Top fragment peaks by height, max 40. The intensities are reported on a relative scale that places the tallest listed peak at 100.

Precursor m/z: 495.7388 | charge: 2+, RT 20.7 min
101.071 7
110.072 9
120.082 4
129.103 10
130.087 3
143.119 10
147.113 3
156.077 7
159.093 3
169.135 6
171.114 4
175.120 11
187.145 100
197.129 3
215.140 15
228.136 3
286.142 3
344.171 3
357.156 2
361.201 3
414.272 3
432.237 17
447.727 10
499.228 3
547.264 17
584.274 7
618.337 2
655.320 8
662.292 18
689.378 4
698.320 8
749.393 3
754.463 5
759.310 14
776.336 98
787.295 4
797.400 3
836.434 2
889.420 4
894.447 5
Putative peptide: TLNDDAWR
Confidence in the match: confident, 99%
Mods: none
Precursor mass error: +6.4 ppm
Intensity explained: 69%
Bond coverage: 7 of 7
Observed mass: 989.463 Da
Order not shown by the fragments: none
Ions assigned: imm W = 159.093, y1 = 175.120, a2 = 187.145, b2-H2O = 197.129, b2 = 215.140, int. LN = 228.136, y2-NH3 = 344.171, y2 = 361.201, y3 = 432.237, y4 = 547.264, y5 = 662.292, y6-NH3 = 759.310, y6 = 776.336, y7 = 889.420

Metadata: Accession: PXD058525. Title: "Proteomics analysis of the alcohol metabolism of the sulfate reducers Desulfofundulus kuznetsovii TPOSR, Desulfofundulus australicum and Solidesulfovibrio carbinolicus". The proteins underwent trypsin digestion. Note that the data were acquired on Orbitrap Exploris 480 with HCD fragmentation.